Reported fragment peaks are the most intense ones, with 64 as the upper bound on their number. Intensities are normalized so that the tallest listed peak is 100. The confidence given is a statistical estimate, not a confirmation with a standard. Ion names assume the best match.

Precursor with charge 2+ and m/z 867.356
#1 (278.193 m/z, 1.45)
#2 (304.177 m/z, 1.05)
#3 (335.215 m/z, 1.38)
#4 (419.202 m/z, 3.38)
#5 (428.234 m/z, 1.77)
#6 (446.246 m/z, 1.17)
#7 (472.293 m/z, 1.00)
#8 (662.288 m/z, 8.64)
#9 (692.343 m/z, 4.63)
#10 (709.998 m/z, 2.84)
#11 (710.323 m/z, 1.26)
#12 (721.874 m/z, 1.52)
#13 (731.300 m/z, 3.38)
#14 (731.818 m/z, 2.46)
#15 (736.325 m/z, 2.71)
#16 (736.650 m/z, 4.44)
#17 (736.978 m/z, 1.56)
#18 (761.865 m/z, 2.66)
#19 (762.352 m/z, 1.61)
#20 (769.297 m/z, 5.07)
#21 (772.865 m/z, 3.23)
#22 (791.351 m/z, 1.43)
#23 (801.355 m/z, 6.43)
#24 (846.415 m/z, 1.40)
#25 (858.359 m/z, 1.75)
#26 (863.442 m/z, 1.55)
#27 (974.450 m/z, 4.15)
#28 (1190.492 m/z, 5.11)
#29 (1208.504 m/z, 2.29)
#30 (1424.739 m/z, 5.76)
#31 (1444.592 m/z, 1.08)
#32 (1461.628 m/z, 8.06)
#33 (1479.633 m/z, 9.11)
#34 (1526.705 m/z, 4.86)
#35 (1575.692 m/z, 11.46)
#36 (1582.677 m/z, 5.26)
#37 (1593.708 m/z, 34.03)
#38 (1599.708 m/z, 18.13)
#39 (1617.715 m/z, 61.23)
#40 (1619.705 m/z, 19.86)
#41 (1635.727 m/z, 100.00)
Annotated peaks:
mz,ion
304.177,b2
419.202,b3
428.234,y3-H2O
446.246,y3
662.288,b5
846.415,b7
858.359,p-H2O(2+)
974.450,y8-H3PO4
1190.492,b10-H3PO4
1461.628,b12-H3PO4
Proposed sequence: FRDQDLAS[Phospho]C[Carbamidomethyl]DRDR (confidence 0.90)
PTMs: phosphorylation on S8 and carbamidomethylation on C9
Calculated mass: 1732.6988 Da
Explained intensity: 10%
Backbone bonds with an ion: 5 of 12
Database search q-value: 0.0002
Species: Homo sapiens
Residues whose order the peaks leave open: F1-R2, Q4-D5, L6-A7, S8-D10, R11-R13

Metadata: Sample: Homo sapiens. SDS/TCEP lysis, SP3 digestion with Lys-C/trypsin, TiO2 then Fe-NTA phosphopeptide enrichment, high-pH C18 fractionation into 12 concatenated fractions; SILAC (light/medium/heavy) analysed on Q Exactive HF-X. Enzymatic digestion was performed using trypsin. Spectrometer: Q Exactive HF-X. Note that fragments of known charge are reported as if singly charged.